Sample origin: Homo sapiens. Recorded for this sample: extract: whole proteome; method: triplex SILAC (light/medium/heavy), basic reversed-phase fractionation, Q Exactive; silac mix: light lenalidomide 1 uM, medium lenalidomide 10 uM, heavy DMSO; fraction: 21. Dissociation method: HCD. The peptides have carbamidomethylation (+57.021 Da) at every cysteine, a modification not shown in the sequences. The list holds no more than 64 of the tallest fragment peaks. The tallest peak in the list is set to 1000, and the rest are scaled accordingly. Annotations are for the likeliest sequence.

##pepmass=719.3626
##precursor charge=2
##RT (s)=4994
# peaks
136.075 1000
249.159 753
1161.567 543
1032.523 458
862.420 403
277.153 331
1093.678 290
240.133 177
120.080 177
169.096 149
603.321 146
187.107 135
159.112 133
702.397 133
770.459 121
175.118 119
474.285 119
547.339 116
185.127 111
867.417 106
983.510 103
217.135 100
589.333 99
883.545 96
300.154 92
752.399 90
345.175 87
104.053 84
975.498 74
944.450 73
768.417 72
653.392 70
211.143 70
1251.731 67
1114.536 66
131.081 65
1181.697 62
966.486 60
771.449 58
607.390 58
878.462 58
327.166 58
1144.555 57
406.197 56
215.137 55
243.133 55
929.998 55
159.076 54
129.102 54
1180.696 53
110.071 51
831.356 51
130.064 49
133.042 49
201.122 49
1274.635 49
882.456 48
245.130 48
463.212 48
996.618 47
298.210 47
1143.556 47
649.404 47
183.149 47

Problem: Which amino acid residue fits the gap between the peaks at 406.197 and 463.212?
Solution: The spacing comes out at 57.015. That corresponds to glycine (G), residue mass 57.021.

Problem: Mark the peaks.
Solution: 175.12 = y1, 474.29 = y3, 603.32 = y4, 702.40 = y5, 862.42 = y6, 975.50 = y7, 1032.52 = y8, 1161.57 = y9, 1274.64 = y10, 277.15 = b2, 406.20 = b3, 463.21 = b4, 1143.56 = y9-18, 1144.56 = y9-17, 249.16 = a2, 215.14 = int. LE-28, 243.13 = int. LE, 300.15 = int. LEG, 133.04 = immonium C(cam), 136.08 = immonium Y

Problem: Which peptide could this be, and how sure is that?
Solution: YLEGLCVEWLR (very high)